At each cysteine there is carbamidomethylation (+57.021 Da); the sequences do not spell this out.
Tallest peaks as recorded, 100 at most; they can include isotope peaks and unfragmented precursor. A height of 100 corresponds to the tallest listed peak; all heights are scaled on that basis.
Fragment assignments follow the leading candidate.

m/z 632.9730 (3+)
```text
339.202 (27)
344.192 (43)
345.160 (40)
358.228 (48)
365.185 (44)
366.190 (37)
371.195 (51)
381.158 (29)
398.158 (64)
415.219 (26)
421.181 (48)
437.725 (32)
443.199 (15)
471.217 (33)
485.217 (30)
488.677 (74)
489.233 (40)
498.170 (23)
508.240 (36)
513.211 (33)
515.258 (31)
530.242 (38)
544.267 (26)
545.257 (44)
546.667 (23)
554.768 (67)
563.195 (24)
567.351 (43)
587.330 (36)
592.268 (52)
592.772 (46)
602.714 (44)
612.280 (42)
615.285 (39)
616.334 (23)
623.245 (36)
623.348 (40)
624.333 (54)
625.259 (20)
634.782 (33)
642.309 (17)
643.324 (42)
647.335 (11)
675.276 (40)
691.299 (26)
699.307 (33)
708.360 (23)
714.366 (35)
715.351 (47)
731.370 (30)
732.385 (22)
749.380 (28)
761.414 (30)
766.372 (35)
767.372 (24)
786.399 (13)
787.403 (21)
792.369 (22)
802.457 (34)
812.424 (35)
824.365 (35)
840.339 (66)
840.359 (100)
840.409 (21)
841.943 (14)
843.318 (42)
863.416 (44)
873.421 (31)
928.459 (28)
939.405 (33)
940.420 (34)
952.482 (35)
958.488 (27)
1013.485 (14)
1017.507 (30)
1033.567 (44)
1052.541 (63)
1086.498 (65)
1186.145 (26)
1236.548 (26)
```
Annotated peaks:
- y3, 398.158
- b5-NH3, 513.211
- b5, 530.242
- b6, 643.324
- y6-H2O, 675.276
- b7, 714.366
- y7, 840.359
- b9, 958.488
- y9, 1086.498
Proposed sequence: VAQACLAPFVFASHSYE
Confidence: likely
Neutral mass: 1895.897 Da

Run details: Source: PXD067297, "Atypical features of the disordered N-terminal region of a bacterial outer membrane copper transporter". Sample from Caulobacter vibrioides NA1000. Experimental condition: strain: NA1000; medium: PYE. The proteins had been digested by trypsin. Spectra were acquired on timsTOF Pro.